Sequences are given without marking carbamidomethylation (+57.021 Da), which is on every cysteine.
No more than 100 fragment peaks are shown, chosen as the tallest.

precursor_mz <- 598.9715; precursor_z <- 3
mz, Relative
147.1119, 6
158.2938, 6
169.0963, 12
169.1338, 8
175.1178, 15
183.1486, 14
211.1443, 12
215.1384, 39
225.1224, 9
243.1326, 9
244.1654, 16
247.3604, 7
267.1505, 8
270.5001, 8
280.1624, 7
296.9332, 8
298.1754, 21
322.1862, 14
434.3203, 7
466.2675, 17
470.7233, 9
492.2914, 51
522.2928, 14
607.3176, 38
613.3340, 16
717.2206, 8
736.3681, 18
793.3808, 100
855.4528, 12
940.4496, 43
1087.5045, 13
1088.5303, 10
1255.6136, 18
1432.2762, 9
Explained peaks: 175.12 = y(1) +R; 322.19 = y(2) +F; 492.29 = y(4) +GI; 607.32 = y(5) +D; 736.37 = y(6) +E; 793.38 = y(7) +G; 940.45 = y(8) +F; 470.72 = y(8)²⁺; 1087.50 = y(9) +F; 1255.61 = y(11) +PA; 243.13 = b(2) +EL; 855.45 = b(8); 225.12 = b(2)-H2O; 522.29 = b(5)-H2O; 215.14 = a(2); 169.10 = internal PA; 183.15 = internal LP-CO; 211.14 = internal LP; 280.16 = internal PLS-H2O; 298.18 = internal PLS; 466.27 = internal PLSPA; 613.33 = internal PLSPAF
Hits:
* ELPLSPAFFGEDGIFR, 99%
Modifications: none
Formula: C85H123N19O24
Mass error: -3.4 ppm
Explained intensity: 83%
Bond coverage: 10 of 15
Measured neutral mass: 1793.893 Da
Order not shown by the fragments: E1-L2, P3-S5, P6-A7, G13-I14

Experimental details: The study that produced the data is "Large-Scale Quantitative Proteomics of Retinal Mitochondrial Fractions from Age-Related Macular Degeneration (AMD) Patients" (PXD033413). Taxonomy: Homo sapiens. Recorded for this sample: material: retinal pigment epithelium, organelle-enriched fraction; clinical group: no AMD (Minnesota Grading System stage 1). The enzyme used for digestion was trypsin. Mass spectrometer: Orbitrap Fusion Lumos.